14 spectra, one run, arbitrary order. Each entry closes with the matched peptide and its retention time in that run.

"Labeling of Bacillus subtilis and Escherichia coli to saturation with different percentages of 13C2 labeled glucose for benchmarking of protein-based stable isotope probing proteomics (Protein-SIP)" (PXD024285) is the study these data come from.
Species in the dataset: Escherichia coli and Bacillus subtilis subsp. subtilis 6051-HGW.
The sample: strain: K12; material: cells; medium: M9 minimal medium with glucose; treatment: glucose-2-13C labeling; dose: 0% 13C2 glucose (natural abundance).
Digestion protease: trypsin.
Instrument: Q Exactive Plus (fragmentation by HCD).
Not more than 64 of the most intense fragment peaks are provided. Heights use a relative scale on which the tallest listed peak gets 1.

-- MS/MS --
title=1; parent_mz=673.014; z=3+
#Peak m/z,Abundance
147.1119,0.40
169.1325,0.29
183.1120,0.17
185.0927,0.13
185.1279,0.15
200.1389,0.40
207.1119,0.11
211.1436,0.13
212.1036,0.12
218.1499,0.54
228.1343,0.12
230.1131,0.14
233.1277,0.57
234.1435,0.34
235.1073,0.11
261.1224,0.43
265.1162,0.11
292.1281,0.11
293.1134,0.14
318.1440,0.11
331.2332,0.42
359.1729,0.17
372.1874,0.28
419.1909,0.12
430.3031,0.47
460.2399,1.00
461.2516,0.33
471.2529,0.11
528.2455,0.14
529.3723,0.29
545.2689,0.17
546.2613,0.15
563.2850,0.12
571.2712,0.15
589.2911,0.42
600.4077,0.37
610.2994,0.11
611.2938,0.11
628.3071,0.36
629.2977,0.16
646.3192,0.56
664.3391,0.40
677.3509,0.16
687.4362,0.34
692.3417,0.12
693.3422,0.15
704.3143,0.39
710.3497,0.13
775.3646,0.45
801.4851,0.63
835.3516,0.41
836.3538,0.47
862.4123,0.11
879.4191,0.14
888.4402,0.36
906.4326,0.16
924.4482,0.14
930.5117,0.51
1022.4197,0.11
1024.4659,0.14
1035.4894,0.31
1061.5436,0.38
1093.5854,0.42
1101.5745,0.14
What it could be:
1) QVSFTTPYYENSAVVIAK (0.99)
Matched peaks: y1 147.1119, a2 200.1389, y2 218.1499, b2 228.1343, y3 331.2332, int(NSAV) 372.1874, y4 430.3031, y5 529.3723, b5-H2O 545.2689, b5-NH3 546.2613, b5 563.2850, y6 600.4077, b6-H2O 646.3192, b6 664.3391, y12++ 677.3509, y7 687.4362, y8 801.4851, b8-H2O 906.4326, b8 924.4482, y9 930.5117, y10 1093.5854
Retention time: 95.1 min

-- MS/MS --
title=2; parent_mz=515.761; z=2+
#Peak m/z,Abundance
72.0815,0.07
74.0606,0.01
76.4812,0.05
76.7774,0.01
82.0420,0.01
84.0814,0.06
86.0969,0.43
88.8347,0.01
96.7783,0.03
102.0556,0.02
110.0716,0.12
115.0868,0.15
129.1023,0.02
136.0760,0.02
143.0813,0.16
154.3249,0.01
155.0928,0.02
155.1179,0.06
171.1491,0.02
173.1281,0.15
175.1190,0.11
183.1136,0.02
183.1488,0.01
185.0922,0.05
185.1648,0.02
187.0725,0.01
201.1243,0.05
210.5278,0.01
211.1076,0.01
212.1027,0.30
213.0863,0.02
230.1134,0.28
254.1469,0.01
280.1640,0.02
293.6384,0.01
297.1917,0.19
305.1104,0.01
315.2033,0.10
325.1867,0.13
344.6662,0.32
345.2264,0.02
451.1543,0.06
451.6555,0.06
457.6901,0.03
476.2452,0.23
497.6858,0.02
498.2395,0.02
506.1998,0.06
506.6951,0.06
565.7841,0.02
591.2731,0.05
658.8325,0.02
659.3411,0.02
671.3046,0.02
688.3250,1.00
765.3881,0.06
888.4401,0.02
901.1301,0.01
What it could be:
1) AASIPDATER (0.99)
Matched peaks: imm(T) 74.0606, imm(L/I) 86.0969, imm(E) 102.0556, a2 115.0868, b2 143.0813, int(SI-CO) 173.1281, y1 175.1190, int(SI-H2O) 183.1136, int(PD-CO) 185.0922, int(DA) 187.0725, int(SI) 201.1243, b3-H2O 212.1027, int(PD) 213.0863, b3 230.1134, b4-H2O 325.1867, y6++ 344.6662, y4 476.2452, y5 591.2731, y6-NH3 671.3046, y6 688.3250, y8 888.4401
Retention time: 49.8 min

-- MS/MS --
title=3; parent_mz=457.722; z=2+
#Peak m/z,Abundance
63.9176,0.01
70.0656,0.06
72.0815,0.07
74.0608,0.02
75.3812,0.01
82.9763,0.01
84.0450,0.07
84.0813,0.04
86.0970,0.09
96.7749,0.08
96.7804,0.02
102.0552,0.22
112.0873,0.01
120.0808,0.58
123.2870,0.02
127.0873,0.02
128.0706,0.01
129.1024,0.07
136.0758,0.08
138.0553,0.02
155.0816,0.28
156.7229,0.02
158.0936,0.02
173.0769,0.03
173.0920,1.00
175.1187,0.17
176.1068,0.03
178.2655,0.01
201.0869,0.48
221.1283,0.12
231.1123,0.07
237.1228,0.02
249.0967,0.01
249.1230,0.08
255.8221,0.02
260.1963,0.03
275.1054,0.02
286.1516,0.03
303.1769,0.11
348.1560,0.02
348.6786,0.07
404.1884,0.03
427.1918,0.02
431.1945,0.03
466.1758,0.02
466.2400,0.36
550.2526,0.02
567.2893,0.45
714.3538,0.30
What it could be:
1) AEFTYQR (0.99)
Matched peaks: imm(T) 74.0608, imm(E-H2O) 84.0450, imm(E) 102.0552, imm(R-NH3) 112.0873, imm(F) 120.0808, imm(Y) 136.0758, y1-NH3 158.0936, a2 173.0920, y1 175.1187, b2 201.0869, int(FT-CO) 221.1283, int(FT-H2O) 231.1123, int(FT) 249.1230, y2-NH3 286.1516, y2 303.1769, b3 348.1560, y5-H2O++ 348.6786, b4-H2O 431.1945, y3 466.2400, y4 567.2893, y5 714.3538
Retention time: 52.6 min

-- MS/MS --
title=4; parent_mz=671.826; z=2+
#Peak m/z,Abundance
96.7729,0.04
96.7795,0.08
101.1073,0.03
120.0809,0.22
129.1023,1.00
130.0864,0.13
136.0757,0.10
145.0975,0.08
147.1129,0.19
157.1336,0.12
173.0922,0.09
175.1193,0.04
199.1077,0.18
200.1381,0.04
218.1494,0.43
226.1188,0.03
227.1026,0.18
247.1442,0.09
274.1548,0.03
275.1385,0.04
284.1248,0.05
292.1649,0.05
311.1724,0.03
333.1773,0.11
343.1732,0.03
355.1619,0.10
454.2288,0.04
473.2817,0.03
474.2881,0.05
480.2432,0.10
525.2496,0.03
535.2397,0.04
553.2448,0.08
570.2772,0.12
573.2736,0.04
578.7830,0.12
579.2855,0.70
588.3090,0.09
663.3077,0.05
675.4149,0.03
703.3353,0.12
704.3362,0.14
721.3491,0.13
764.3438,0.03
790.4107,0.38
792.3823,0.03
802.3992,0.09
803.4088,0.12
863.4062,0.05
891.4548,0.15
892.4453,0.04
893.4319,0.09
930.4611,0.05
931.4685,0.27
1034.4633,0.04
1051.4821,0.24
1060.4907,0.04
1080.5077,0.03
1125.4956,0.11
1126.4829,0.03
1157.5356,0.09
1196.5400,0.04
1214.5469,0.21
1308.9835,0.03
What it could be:
1) KYC[Carbamidomethyl]TPNVFDAK (0.99)
Matched peaks: a1 101.1073, imm(F) 120.0809, y1-H2O 129.1023, y1-NH3 130.0864, imm(Y) 136.0757, y1 147.1129, y2-H2O 200.1381, y2 218.1494, b2-H2O 274.1548, b2-NH3 275.1385, b2 292.1649, int(PNV) 311.1724, y3 333.1773, y4 480.2432, a4 525.2496, b4-H2O 535.2397, b4 553.2448, precursor-NH3++ 663.3077, b6 764.3438, y7 790.4107, b7 863.4062, y8 891.4548, y9-NH3 1034.4633, y9 1051.4821, b9 1125.4956, b10 1196.5400, y10 1214.5469
Retention time: 64.6 min

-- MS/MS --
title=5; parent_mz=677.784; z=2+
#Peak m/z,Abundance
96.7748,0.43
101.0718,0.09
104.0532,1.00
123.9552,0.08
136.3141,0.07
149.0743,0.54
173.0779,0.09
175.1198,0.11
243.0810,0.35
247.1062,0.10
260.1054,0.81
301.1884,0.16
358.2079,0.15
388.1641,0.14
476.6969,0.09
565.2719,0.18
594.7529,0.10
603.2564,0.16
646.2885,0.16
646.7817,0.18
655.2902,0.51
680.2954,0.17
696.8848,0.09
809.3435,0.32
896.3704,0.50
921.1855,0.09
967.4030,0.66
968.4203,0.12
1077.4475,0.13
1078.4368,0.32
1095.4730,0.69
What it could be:
1) MQQASEDEFNR (0.90)
Matched peaks: imm(Q) 101.0718, imm(M) 104.0532, y1 175.1198, b2-NH3 243.0810, b2 260.1054, b3 388.1641, y4 565.2719, y10-H2O++ 603.2564, y5 680.2954, y6 809.3435, y7 896.3704, y8 967.4030, y9-H2O 1077.4475, y9-NH3 1078.4368, y9 1095.4730
Retention time: 50.5 min

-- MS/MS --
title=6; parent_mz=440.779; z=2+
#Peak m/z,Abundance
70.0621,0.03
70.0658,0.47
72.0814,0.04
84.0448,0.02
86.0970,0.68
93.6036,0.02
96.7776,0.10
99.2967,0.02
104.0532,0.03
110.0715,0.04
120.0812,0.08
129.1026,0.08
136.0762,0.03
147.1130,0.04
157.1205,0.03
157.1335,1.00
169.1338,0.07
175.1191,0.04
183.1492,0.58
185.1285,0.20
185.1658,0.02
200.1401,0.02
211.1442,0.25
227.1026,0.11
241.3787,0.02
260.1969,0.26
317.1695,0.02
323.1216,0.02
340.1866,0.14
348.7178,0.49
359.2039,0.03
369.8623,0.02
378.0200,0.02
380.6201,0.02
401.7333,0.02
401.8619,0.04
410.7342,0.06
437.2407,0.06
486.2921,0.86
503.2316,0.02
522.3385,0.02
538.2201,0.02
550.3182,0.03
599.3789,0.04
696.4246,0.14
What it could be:
1) ALPLPELK (0.98)
Matched peaks: imm(P) 70.0658, imm(E-H2O) 84.0448, imm(L/I) 86.0970, y1-H2O 129.1026, y1 147.1130, a2 157.1335, int(LP-CO) 183.1492, b2 185.1285, int(LP) 211.1442, int(PE) 227.1026, y2 260.1969, int(LPE) 340.1866, y6++ 348.7178, int(PLPE) 437.2407, y4 486.2921, y5 599.3789, y6 696.4246
Retention time: 85.8 min

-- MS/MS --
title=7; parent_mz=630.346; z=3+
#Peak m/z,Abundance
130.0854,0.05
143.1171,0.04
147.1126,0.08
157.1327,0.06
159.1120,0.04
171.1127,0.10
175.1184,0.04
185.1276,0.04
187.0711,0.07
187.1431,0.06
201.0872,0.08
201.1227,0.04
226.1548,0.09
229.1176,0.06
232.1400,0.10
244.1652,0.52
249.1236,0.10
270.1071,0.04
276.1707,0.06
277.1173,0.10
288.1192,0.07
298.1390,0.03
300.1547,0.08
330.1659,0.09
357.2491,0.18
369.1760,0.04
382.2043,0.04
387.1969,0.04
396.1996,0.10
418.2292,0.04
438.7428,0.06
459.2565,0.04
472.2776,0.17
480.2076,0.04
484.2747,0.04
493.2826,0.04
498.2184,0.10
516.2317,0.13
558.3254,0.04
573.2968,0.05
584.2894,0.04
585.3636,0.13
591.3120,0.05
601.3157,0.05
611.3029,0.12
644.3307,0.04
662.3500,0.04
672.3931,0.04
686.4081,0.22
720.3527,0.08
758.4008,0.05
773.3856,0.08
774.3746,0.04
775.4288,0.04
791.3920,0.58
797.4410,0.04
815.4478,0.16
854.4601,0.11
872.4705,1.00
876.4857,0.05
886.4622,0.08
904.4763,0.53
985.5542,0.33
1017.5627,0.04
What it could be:
1) FKESVEAILGETLDLPK (0.99)
Matched peaks: y1-NH3 130.0854, int(LG-CO) 143.1171, y1 147.1126, int(AI-CO) 157.1327, int(LG) 171.1127, int(AI) 185.1276, int(GE) 187.0711, int(EA) 201.0872, int(VE-CO) 201.1227, y2-H2O 226.1548, int(VE) 229.1176, y2 244.1652, int(GET-H2O) 270.1071, b2 276.1707, int(GET) 288.1192, int(VEA) 300.1547, int(TLD) 330.1659, y3 357.2491, b7++ 396.1996, y4 472.2776, y9-H2O++ 484.2747, y9++ 493.2826, b5-H2O 573.2968, y5 585.3636, b5 591.3120, b12-NH3++ 644.3307, y6 686.4081, b6 720.3527, b7-H2O 773.3856, b7 791.3920, y7-H2O 797.4410, y7 815.4478, y8-H2O 854.4601, y8 872.4705, a8 876.4857, b8-H2O 886.4622, b8 904.4763, y9 985.5542, b9 1017.5627
Retention time: 123.6 min

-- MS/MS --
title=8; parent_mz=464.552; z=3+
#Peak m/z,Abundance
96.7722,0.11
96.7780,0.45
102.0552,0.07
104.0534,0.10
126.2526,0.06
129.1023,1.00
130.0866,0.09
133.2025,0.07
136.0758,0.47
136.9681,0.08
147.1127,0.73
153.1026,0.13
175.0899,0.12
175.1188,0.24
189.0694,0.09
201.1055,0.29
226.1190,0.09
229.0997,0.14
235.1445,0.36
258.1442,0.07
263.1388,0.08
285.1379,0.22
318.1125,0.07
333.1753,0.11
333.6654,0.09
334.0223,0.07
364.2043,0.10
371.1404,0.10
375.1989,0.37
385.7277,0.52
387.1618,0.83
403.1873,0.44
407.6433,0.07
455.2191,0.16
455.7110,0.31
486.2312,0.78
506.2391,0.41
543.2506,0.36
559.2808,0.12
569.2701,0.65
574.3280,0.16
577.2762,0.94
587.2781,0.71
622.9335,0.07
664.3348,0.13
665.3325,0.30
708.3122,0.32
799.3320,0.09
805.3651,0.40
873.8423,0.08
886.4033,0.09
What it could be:
1) RDDVTPMAMGGNK (0.99)
Matched peaks: imm(M) 104.0534, y1-H2O 129.1023, y1-NH3 130.0866, y1 147.1127, int(MG) 189.0694, int(PM-CO) 201.1055, int(PM) 229.0997, b5-H2O++ 285.1379, b6-H2O++ 333.6654, y4 375.1989, b3 387.1618, y8++ 403.1873, b4 486.2312, y5 506.2391, a5 559.2808, b5-H2O 569.2701, y6 577.2762, b5 587.2781, y7 708.3122, y8 805.3651, b8 886.4033
Retention time: 54.0 min

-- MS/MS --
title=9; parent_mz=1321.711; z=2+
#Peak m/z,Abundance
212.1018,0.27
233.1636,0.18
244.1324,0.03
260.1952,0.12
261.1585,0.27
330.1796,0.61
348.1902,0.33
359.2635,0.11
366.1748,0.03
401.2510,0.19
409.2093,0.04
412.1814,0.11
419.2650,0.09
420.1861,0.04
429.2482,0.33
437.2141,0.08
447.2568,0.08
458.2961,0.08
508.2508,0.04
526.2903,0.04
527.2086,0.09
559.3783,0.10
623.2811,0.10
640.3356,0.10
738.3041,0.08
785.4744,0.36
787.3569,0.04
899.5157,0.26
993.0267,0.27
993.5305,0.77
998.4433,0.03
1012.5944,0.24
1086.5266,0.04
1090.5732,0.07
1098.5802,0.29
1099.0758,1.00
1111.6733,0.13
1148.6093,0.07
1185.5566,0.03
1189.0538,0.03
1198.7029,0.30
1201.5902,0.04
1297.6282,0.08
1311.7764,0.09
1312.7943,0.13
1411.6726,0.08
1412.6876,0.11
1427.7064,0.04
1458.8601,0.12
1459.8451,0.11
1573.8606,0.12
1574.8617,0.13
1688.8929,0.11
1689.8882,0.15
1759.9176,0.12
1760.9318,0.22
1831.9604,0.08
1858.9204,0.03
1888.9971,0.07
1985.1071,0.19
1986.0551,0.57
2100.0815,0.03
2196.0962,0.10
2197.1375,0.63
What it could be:
1) LFSVPNPGAADDFLSVINPESLVIK (0.99)
Matched peaks: int(PN) 212.1018, a2 233.1636, y2 260.1952, b2 261.1585, b3-H2O 330.1796, b3 348.1902, y3 359.2635, int(PNPG) 366.1748, int(PGAAD) 412.1814, a4 419.2650, b4-H2O 429.2482, int(PNPGA) 437.2141, b4 447.2568, int(PNPGAA) 508.2508, b5-H2O 526.2903, int(PGAADD) 527.2086, y5 559.3783, b6-H2O 640.3356, y7 785.4744, y8 899.5157, y19++ 993.0267, y9 1012.5944, y21++ 1098.5802, y10 1111.6733, y11 1198.7029, y12 1311.7764, y13 1458.8601, y14 1573.8606, y14 M+1 1574.8617, y15 1688.8929, y15 M+1 1689.8882, y16 1759.9176, y16 M+1 1760.9318
Retention time: 125.7 min

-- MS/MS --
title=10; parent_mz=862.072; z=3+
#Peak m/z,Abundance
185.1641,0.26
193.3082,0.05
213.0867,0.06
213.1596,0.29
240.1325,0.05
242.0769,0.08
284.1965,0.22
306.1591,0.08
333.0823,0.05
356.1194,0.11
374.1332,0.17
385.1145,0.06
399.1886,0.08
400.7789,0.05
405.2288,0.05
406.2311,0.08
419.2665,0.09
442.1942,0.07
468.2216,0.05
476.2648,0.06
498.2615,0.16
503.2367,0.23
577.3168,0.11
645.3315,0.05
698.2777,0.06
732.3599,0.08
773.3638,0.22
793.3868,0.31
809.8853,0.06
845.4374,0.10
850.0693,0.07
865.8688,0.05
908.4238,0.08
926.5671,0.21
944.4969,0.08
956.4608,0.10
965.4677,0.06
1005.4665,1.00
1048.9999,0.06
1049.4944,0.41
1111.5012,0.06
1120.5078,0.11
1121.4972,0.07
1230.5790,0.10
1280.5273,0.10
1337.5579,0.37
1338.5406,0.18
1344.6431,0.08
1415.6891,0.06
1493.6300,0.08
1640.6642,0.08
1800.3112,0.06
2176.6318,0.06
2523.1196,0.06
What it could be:
1) VIAYPTEAVFGVGC[Carbamidomethyl]DPDSETAVMR (0.99)
Matched peaks: a2 185.1641, int(DP) 213.0867, b2 213.1596, b3 284.1965, y2 306.1591, int(PTEA) 399.1886, y3 405.2288, y4 476.2648, y9++ 503.2367, y5 577.3168, y7 793.3868, b8 845.4374, y8 908.4238, b9 944.4969, y9 1005.4665, y10 1120.5078, y11 1280.5273, y12 1337.5579, y14 1493.6300
Retention time: 115.3 min

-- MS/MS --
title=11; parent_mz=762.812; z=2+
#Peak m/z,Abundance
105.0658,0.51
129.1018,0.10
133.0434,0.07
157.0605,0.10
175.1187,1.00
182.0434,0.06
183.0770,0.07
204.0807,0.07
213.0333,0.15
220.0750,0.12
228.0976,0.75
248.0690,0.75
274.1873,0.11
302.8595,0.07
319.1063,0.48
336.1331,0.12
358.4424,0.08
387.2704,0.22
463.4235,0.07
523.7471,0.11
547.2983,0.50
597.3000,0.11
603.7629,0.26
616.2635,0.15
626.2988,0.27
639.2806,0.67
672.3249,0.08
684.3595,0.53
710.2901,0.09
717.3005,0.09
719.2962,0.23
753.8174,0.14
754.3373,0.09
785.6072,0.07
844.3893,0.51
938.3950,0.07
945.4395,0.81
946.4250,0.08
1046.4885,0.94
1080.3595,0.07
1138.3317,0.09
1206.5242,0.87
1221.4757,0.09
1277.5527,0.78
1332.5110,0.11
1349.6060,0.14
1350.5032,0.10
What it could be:
1) SC[Carbamidomethyl]AC[Carbamidomethyl]TTC[Carbamidomethyl]HC[Carbamidomethyl]IVR (0.99)
Matched peaks: imm(C(cam)) 133.0434, y1 175.1187, a2 220.0750, b2 248.0690, y2 274.1873, b3 319.1063, y3 387.2704, y8++ 523.7471, y4 547.2983, y9++ 603.7629, y10++ 639.2806, y5 684.3595, y11-H2O++ 710.2901, y11++ 719.2962, y6 844.3893, y7 945.4395, y8 1046.4885, y9 1206.5242, y10 1277.5527, b11 1350.5032
Retention time: 44.0 min

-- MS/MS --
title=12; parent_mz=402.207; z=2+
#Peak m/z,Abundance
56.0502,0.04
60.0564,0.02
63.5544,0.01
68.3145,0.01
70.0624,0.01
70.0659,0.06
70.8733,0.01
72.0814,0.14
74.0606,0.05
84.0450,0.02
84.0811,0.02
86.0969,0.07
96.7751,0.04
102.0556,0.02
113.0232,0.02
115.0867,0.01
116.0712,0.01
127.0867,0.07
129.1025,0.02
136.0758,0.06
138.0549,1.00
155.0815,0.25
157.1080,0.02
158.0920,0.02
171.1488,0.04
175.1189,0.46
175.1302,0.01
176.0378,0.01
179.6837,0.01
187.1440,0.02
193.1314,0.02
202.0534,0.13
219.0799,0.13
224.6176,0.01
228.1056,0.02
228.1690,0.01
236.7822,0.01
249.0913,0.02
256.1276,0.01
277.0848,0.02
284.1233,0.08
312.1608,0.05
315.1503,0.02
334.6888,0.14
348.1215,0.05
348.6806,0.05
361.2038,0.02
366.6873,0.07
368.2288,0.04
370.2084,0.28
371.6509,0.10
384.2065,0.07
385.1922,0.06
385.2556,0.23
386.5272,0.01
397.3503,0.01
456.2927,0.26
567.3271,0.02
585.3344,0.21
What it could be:
1) AM[Oxidation]EAPLR (0.99)
Matched peaks: imm(P) 70.0659, imm(E-H2O) 84.0450, imm(L/I) 86.0969, imm(E) 102.0556, b2-CH4SO 155.0815, y1-H2O 157.1080, y1-NH3 158.0920, y1 175.1189, b2 219.0799, b3-CH4SO 284.1233, y6-CH4SO++ 334.6888, b3 348.1215, y6++ 366.6873, y3-NH3 368.2288, precursor-CH4SO++ 370.2084, y3 385.2556, y4 456.2927, y5-H2O 567.3271, y5 585.3344
Retention time: 43.9 min

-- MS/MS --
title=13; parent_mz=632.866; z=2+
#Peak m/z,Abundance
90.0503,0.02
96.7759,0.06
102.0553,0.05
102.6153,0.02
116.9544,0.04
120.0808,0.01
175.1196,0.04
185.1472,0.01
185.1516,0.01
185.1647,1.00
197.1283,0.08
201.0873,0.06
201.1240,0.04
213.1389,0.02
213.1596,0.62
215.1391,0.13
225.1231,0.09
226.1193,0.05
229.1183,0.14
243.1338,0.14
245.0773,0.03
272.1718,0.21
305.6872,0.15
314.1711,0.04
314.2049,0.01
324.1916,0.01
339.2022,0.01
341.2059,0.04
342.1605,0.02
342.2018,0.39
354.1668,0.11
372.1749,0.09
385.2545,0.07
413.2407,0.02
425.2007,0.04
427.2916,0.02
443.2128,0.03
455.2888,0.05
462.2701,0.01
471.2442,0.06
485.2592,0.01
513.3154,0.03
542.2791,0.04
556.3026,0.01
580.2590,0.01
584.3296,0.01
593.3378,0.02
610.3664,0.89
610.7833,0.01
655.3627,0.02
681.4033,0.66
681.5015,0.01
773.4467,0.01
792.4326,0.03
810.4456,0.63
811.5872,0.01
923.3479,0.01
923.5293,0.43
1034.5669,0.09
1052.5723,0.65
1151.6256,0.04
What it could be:
1) IVELEAPQLPR (0.99)
Matched peaks: imm(E) 102.0553, y1 175.1196, a2 185.1647, int(EA) 201.0873, int(VE-CO) 201.1240, b2 213.1596, int(EL-CO) 215.1391, int(EL-H2O) 225.1231, int(PQ) 226.1193, int(VE) 229.1183, int(EL) 243.1338, y2 272.1718, y5++ 305.6872, int(LEA) 314.1711, a3 314.2049, b3-H2O 324.1916, int(PQL) 339.2022, y6++ 341.2059, b3 342.2018, int(ELE-H2O) 354.1668, int(ELE) 372.1749, y3 385.2545, a4 427.2916, int(ELEA) 443.2128, b4 455.2888, y8++ 462.2701, int(VELE) 471.2442, y4 513.3154, b5 584.3296, y5-NH3 593.3378, y5 610.3664, b6 655.3627, y6 681.4033, y7-H2O 792.4326, y7 810.4456, y8 923.5293, y9-H2O 1034.5669, y9 1052.5723
Retention time: 86.8 min

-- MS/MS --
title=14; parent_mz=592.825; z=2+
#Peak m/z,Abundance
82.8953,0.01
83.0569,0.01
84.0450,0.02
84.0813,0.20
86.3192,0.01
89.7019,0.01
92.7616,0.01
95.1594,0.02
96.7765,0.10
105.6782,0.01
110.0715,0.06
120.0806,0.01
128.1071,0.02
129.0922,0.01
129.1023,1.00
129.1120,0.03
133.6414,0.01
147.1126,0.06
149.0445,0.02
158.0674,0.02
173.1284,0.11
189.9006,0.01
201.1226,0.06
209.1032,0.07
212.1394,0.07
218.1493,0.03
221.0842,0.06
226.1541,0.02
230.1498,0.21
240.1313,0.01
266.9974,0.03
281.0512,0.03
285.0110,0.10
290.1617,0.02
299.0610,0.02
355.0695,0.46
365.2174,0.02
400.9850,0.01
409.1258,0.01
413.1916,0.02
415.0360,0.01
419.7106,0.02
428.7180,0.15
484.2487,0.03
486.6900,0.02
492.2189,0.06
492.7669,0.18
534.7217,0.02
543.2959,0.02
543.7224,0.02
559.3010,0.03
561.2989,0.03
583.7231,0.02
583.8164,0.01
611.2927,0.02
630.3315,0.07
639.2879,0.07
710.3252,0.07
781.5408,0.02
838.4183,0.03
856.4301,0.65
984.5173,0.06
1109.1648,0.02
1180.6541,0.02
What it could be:
1) VTKPEAGHFAK (0.99)
Matched peaks: imm(E-H2O) 84.0450, imm(K-NH3) 84.0813, imm(H) 110.0715, imm(F) 120.0806, y1-H2O 129.1023, y1 147.1126, a2 173.1284, b2 201.1226, y2 218.1493, y3 365.2174, int(AGHF) 413.1916, y8-H2O++ 419.7106, y8++ 428.7180, b9++ 484.2487, int(PEAGH) 492.2189, y9++ 492.7669, y10++ 543.2959, y5 559.3010, precursor-H2O++ 583.8164, y6 630.3315, int(PEAGHF) 639.2879, y8-H2O 838.4183, y8 856.4301, y9 984.5173
Retention time: 40.9 min